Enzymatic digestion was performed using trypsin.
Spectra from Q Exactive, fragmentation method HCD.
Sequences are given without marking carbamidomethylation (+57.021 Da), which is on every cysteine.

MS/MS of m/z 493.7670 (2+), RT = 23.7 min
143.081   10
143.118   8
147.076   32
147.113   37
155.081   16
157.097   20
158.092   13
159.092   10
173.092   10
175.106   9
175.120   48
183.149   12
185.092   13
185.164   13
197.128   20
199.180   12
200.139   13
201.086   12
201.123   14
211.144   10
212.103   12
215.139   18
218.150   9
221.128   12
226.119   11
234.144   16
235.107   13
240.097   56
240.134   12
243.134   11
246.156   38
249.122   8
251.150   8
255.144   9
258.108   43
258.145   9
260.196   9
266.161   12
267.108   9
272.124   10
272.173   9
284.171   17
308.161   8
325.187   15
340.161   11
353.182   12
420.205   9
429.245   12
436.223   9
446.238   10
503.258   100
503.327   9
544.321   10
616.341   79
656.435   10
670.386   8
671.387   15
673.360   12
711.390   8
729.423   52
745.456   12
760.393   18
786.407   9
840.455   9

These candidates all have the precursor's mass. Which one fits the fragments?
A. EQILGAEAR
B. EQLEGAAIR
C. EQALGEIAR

Pick A, EQILGAEAR. Compare the matched b and y ions: 8 for A, 5 for B and 5 for C.

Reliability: high
Matched peaks:
y1-NH3+ 158.09
internal-AE-CO 173.09
y1+ 175.12
internal-AE 201.09
b2-H2O+ 240.10
y2+ 246.16
b2+ 258.11
internal-AEA 272.12
b3-H2O+ 353.18
y8++ 429.25
y4+ 446.24
y5+ 503.26
y6+ 616.34
y7+ 729.42
y8-NH3+ 840.46